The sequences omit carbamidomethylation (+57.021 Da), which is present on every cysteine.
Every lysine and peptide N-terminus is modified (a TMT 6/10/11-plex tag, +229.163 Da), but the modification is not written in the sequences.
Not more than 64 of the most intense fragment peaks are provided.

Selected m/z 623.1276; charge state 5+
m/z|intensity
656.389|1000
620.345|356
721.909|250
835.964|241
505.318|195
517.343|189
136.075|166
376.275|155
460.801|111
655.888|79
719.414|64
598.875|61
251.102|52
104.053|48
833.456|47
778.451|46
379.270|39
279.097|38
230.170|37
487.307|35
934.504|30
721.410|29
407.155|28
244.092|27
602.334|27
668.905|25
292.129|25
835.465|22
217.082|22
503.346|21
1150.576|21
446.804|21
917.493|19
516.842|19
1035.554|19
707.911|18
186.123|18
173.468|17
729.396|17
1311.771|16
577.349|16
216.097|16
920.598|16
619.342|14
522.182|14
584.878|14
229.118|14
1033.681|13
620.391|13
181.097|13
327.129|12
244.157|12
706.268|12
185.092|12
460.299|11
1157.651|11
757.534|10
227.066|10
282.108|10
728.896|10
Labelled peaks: 376.28 y1, 505.32 y2, 620.35 y3, 719.41 y4, 833.46 y5, 934.50 y6, 1035.55 y7, 1150.58 y8, 757.53 b3, 379.27 b3²⁺, 920.60 b4, 460.80 b4²⁺, 1033.68 b5, 517.34 b5²⁺, 598.88 b6²⁺, 1311.77 b7, 656.39 b7²⁺, 721.91 b8²⁺, 778.45 b9²⁺, 835.96 b10²⁺, 917.49 b11²⁺, 487.31 y2-H2O, 244.16 y2-H2O²⁺, 602.33 y3-H2O, 216.10 int(TN), 217.08 int(DT), 229.12 int(ID), 244.09 int(QD), 251.10 int(YD-CO), 279.10 int(YD), 292.13 int(YQ), 407.16 int(DYQ), 522.18 int(DYQD), 104.05 Imm-M, 136.08 Imm-Y, 230.17 cleaved tag
Candidates: {"KVAYLYDMIDYQDTTNVDEK": 0.99}
Modifications: only the fixed ones; Intensity explained: 89%; Cleavages seen: 17 of 19; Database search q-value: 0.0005; From protein: Putative mitochondrial peroxiredoxin prx1 protein (CTHT_0047710, G0SAT5); Taxon: Chaetomium thermophilum; Measured neutral mass: 3110.602 Da; Stretches of unproven order: K1-A3

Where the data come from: Sample organism: Thermochaetoides thermophila. Experimental condition: strain: CGMCC 3.17990; material: mycelium; medium: CCM medium; time: 3 days growth; temperature: 30, 50 and 55 °C mixed in one TMT set; fraction: 16. The protease here was trypsin. How were the spectra acquired? On Q Exactive Plus, using HCD.